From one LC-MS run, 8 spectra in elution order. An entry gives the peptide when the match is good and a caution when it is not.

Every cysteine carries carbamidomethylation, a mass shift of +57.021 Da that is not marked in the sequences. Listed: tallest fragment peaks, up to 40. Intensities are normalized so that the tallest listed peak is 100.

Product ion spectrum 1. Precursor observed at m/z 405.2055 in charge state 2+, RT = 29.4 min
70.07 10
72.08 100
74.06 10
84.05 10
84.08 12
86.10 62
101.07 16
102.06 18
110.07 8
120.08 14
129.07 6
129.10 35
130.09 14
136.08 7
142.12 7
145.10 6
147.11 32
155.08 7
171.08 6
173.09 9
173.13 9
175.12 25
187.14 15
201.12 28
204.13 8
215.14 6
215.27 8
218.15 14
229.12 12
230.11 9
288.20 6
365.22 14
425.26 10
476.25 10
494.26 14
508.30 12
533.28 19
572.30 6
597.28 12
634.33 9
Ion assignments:
ion	m/z
y1	147.11
y2	218.15
y3	365.22
y4	494.26
y1-H2O	129.10
y1-NH3	130.09
y2-NH3	201.12
y4-H2O	476.25
a1	102.06
int. VE	229.12
immonium V	72.08
immonium E-H2O	84.05
immonium K-NH3	84.08
immonium F	120.08
Assignment: ESVEFAK, probability 85%
Error: -0.3 ppm | Taxon: Ectocarpus siliculosus

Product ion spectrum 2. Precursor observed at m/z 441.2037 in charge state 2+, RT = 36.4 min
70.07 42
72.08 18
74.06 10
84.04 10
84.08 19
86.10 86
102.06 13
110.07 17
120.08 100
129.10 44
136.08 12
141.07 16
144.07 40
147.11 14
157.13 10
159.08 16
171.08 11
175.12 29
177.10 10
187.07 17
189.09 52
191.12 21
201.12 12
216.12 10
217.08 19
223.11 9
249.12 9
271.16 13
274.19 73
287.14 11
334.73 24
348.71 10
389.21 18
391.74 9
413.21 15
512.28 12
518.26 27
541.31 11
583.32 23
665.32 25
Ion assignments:
ion	m/z
y1	175.12
y2	274.19
y3	389.21
y4	518.26
y5	665.32
b2	217.08
a2	189.09
immonium V	72.08
immonium T	74.06
immonium E-H2O	84.04
immonium E	102.06
immonium F	120.08
Assignment: DTFEDVR, probability 85%
Error: +0.2 ppm | Taxon: Ectocarpus siliculosus

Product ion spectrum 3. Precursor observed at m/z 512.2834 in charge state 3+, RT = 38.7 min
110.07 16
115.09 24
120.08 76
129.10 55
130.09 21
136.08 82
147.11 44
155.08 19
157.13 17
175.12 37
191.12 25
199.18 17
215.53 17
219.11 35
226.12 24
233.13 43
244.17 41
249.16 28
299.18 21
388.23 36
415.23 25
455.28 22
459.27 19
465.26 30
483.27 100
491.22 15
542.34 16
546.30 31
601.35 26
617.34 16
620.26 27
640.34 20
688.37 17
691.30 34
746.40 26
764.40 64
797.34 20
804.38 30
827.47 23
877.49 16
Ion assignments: nothing assigned
Assignment: none found
Some peaks fit a peptide that may have been co-isolated: GPGAYIPHHASPAVAASAAAAR [z=4] - b2 155.08, y1 175.12, y4 388.23, y5 459.27, y6 546.30, y7 617.34, y8 688.37

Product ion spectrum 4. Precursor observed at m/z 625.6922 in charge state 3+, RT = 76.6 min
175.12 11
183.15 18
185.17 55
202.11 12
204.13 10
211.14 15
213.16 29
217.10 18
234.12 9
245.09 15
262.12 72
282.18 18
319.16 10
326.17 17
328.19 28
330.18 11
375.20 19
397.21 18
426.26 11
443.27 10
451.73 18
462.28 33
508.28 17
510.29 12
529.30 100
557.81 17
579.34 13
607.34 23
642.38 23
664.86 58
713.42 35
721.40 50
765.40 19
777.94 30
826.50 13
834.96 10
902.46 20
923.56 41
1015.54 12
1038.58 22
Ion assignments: nothing assigned
Assignment: none found
Some peaks fit a peptide that may have been co-isolated: VLDPLAIPIDGK [z=2] - y2 204.13, b2 213.16, y3 319.16, b3 328.19, y5 529.30, y6 642.38, y7 713.42, y8 826.50, y9 923.56, y10 1038.58

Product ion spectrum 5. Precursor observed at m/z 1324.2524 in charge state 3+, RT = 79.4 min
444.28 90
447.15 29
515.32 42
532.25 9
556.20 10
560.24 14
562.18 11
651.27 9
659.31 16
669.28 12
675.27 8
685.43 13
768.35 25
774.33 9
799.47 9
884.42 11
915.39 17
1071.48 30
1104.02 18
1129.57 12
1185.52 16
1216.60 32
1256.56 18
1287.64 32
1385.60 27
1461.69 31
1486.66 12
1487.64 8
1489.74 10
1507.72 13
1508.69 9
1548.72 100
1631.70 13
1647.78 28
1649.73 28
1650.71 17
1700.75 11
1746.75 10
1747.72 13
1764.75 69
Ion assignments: nothing assigned
Assignment: none found

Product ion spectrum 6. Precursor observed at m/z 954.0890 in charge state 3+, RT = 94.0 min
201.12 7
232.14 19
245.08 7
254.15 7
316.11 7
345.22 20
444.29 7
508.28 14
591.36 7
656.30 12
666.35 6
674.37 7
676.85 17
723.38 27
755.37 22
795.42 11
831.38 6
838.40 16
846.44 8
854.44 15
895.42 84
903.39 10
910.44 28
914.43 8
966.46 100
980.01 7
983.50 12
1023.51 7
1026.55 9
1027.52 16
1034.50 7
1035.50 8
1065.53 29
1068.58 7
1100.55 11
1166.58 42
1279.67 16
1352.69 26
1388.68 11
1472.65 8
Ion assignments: nothing assigned
Assignment: not identified

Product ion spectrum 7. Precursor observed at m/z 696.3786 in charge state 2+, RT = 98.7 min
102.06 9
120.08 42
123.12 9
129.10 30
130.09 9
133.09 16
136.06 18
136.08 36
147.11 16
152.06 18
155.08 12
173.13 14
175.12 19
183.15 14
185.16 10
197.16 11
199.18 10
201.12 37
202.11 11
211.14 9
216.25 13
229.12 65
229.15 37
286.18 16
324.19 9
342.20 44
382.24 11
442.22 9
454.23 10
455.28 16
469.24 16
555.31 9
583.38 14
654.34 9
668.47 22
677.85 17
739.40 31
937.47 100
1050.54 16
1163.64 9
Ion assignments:
ion	m/z
y1	175.12
y5	654.34
y7	937.47
y7^2	469.24
y8	1050.54
y9	1163.64
b2	229.12
b3	342.20
b4	455.28
b3-H2O	324.19
a1	102.06
a2	201.12
int. LP-CO	183.15
int. LP	211.14
immonium F	120.08
Assignment: EVLLPWFNAFR, probability 75%

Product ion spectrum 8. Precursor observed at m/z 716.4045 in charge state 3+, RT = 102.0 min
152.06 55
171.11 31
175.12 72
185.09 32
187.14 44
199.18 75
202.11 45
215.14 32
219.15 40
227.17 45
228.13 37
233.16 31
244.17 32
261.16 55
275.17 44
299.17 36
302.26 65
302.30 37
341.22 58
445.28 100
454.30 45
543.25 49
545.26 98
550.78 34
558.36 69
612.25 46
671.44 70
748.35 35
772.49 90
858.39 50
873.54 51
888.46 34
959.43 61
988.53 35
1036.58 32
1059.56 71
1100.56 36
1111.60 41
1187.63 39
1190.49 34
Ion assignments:
ion	m/z
y2	275.17
y4	445.28
y5	558.36
y6	671.44
y7	772.49
y8	873.54
b2	227.17
b4	341.22
b5	454.30
b12	1111.60
a2	199.18
int. LGG	228.13
int. GLQ	299.17
Assignment: LLGGILVGDASDYTTLLGLQK, probability 99%
Error: +1.5 ppm | Taxon: Ectocarpus siliculosus

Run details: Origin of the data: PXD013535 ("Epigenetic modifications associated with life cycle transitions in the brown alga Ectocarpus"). Species sampled: Ectocarpus siliculosus. The sample: strain: Ec32; material: histones from isolated nuclei; extract: acid-extracted histones, SDS-PAGE gel band, protease digest. Protein cleavage by trypsin. The mass spectrometer used was Q Exactive HF-X, with HCD as the fragmentation method.